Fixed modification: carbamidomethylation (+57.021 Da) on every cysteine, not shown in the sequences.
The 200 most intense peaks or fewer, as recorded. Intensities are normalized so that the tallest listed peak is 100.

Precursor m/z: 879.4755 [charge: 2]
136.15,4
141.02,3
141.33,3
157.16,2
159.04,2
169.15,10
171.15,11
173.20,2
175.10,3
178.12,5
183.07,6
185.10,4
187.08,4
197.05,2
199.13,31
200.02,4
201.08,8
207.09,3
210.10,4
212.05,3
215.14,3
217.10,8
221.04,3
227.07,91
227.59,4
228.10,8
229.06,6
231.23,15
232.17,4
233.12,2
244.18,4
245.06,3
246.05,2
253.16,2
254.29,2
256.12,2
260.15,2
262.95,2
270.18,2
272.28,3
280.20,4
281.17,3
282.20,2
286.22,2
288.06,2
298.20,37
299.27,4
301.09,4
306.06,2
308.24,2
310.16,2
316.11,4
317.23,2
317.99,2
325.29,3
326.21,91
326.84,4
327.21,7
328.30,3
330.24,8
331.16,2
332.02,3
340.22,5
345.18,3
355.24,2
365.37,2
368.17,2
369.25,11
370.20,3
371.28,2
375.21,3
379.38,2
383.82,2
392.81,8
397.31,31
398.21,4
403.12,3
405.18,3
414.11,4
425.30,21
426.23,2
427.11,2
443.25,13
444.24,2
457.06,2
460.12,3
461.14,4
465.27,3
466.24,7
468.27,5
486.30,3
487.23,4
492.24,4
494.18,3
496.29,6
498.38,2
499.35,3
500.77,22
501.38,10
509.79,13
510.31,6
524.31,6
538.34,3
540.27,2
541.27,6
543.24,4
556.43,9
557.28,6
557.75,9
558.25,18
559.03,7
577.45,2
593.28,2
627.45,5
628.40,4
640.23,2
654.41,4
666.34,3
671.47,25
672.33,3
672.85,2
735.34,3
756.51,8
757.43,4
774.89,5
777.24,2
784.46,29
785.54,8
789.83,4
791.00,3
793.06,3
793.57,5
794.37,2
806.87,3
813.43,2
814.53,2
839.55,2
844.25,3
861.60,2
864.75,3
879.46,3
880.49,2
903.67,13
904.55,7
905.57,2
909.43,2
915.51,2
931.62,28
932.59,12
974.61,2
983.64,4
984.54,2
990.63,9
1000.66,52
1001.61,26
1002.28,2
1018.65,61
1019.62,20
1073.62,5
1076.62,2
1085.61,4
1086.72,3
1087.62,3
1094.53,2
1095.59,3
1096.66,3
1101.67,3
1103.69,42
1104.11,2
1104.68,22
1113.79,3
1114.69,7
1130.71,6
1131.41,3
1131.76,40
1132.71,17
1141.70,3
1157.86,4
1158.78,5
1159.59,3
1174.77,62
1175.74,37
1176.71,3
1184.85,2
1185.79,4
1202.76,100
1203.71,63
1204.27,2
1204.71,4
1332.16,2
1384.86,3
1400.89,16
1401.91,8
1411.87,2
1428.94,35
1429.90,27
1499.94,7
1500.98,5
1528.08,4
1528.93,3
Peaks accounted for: b11 at 1202.76 | b11 13C at 1203.71 | b9 at 1018.65 | b9-H2O at 1000.66 | b10 at 1131.76 | b13 at 1428.94 | b7 at 784.46 | b8 at 931.62 | b13 13C at 1429.90 | b6 at 671.47 | b4-H2O at 425.30 | b9 13C at 1019.62 | b5 at 558.25 | b10 13C at 1132.71 | a13 at 1400.89 | y2 at 231.23 | b4 at 443.25 | b8 13C at 932.59 | y5 at 556.43 | a9 at 990.63 | a7 at 756.51 | b7 13C at 785.54 | b10-NH3 at 1114.69 | b5-NH3 at 541.27 | y6 at 627.45 | b6-NH3 at 654.41 | b10-H2O at 1113.79 | b6 13C at 672.33 | b13-NH3 at 1411.87 | b4 13C at 444.24
Ranked matches:
1. RGNDDLLFSIAPEVVL: confident
Bonds covered: 10 of 15
Measured neutral mass: 1756.936 Da

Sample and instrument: Enzyme: trypsin. Fragmentation type: HCD. Fragment tolerance: 0.5 m/z.